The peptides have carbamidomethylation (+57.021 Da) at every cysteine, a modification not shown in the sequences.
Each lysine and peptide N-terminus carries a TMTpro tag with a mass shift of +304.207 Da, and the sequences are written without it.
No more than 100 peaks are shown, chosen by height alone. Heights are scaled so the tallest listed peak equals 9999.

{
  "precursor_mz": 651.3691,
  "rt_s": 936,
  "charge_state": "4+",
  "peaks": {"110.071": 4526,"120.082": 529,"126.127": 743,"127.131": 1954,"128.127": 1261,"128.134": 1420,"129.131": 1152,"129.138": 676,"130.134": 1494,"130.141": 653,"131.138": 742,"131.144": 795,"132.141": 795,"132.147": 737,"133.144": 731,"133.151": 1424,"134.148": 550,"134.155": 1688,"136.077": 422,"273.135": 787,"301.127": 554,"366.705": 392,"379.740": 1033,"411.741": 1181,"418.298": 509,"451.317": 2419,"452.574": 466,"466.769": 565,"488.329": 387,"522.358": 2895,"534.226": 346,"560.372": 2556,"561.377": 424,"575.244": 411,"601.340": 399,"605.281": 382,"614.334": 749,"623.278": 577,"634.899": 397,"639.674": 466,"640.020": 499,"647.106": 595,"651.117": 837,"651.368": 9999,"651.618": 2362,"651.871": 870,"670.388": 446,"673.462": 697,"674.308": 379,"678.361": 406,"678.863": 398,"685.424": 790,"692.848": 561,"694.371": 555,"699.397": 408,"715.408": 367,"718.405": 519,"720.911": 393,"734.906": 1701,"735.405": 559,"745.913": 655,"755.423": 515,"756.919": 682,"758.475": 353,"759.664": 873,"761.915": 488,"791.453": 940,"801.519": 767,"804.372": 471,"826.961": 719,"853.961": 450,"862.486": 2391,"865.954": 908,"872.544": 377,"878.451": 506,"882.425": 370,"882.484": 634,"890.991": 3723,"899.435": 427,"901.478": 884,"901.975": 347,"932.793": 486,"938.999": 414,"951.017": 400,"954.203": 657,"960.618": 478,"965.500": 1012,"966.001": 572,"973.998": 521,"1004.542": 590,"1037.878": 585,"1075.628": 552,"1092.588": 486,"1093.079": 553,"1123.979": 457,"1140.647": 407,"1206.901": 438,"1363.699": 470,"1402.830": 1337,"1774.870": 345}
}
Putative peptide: IAALQAFADQLIAAGHYAK + a sodium ion in place of a proton (+21.982 Da) (site open) - fairly confident
Organism: Homo sapiens | Precursor neutral mass: 2601.447 Da
Fragment ions: 451.317 y1 +K; 522.358 y2 +A; 685.424 y3 +Y; 411.741 y4^2+ +H; 756.919 y11^2+; 865.954 y13^2+ +FA; 901.478 y14^2+ +A; 965.500 y15^2+ +Q; 418.298 b1 +I; 560.372 b3 +AA; 673.462 b4 +L; 801.519 b5 +Q; 872.544 b6 +A; 862.486 y5-NH3; 1004.542 y7-NH3; 951.017 b16-NH3^2+; 647.106 parent-NH3^4+; 651.368 parent^4+; 110.071 imm H; 120.082 imm F; 136.077 imm Y; 126.127 reporter; 127.131 reporter; 128.127 reporter; 128.134 reporter; 129.131 reporter; 129.138 reporter; 130.134 reporter; 130.141 reporter; 131.138 reporter; 131.144 reporter; 132.141 reporter; 132.147 reporter; 133.144 reporter; 133.151 reporter; 134.148 reporter; 134.155 reporter; 561.377 b3 M+1; 651.618 parent^4+ M+1; 651.871 parent^4+ M+2; 901.975 y14^2+ M+1; 966.001 y15^2+ M+1

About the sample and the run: Organism: Homo sapiens. Sample conditions: run type: fraction series; material: spinal cord tissue; extract: high-pH reversed-phase peptide fraction; fraction: 54. The peptides come from proteins digested with trypsin. MS instrument: Orbitrap Astral | fragmentation: HCD.